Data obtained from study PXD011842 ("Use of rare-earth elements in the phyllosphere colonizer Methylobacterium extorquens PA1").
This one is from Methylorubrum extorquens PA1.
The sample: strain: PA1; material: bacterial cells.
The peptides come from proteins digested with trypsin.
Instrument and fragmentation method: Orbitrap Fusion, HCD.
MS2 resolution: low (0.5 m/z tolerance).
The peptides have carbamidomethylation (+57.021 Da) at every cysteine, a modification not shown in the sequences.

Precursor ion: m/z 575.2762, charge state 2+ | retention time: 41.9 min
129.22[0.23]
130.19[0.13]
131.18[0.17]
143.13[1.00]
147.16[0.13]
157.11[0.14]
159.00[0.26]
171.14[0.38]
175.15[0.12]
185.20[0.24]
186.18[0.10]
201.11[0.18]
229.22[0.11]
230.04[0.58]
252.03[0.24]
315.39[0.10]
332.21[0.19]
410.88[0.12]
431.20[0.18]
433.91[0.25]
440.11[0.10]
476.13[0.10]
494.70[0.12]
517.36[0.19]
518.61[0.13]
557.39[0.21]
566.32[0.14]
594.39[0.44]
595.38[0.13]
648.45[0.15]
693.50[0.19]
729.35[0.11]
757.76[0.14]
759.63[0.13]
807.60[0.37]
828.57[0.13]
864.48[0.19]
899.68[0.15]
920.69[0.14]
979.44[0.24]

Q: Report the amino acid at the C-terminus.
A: That is lysine (K).

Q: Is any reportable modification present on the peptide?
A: Nope.

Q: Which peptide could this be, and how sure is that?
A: GLDSEMELQK - secure

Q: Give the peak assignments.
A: 143.13 -> a(2), 171.14 -> b(2), 979.44 -> y(8), 864.48 -> y(7), 517.36 -> y(4), 648.45 -> y(5), 566.32 -> parent-H2O²⁺, 147.16 -> y(1)